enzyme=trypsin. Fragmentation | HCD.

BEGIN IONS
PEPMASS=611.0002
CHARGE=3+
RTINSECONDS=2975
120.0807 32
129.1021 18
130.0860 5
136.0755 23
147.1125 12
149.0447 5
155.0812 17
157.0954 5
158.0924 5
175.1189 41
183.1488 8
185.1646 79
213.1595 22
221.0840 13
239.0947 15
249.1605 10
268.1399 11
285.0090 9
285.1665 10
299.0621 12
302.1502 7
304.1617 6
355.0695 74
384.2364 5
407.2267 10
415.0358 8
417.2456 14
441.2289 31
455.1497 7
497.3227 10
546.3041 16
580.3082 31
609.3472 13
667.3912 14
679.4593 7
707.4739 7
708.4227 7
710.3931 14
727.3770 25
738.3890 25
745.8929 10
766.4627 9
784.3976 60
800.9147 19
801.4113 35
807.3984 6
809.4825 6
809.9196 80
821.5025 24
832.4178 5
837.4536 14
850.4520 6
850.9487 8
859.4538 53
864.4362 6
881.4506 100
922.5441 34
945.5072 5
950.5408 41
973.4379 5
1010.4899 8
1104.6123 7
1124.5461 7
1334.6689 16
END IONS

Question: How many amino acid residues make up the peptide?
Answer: Length: 15 residues.

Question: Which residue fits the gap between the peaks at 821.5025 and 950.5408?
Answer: The peaks are 129.0383 apart, matching glutamate (E) with residue mass 129.0426.

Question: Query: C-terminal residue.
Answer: R, that is, arginine.

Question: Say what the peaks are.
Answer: 881.4506 y7+, 809.9196 y13++, 185.1646 a2+, 784.3976 y6+, 859.4538 y14++, 950.5408 b8+, 175.1189 y1+, 801.4113 y13-NH3++, 922.5441 a8+, 120.0807 immonium F, 580.3082 y4+, 441.2289 y7++, 727.3770 y5+, 821.5025 b7+, 136.0755 immonium Y, 213.1595 b2+, 800.9147 y13-H2O++, 155.0812 internal PG, 1334.6689 y11+, 417.2456 y3+, 745.8929 y12++, 497.3227 b4+, 249.1605 b4++, 285.1665 internal QR, 850.9487 y14-NH3++, 1010.4899 y8+, 1124.5461 y9+, 1104.6123 b10+, 302.1502 internal PGF, 304.1617 y2+, 850.4520 y14-H2O++, 384.2364 internal VQR, 158.0924 y1-NH3+

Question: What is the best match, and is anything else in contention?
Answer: IVQRPINEPGFYLER
Confidence: near certain

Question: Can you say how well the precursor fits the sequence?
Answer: Compared with the calculated m/z (611.0002), the error amounts to 0.0 ppm.

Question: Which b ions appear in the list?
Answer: b2, b4, b7, b8 and b10.

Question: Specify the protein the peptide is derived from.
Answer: Multifunctional fusion protein (rbcS, A0A6B7IIU5, Scytosiphon promiscuus), residues 99 to 113.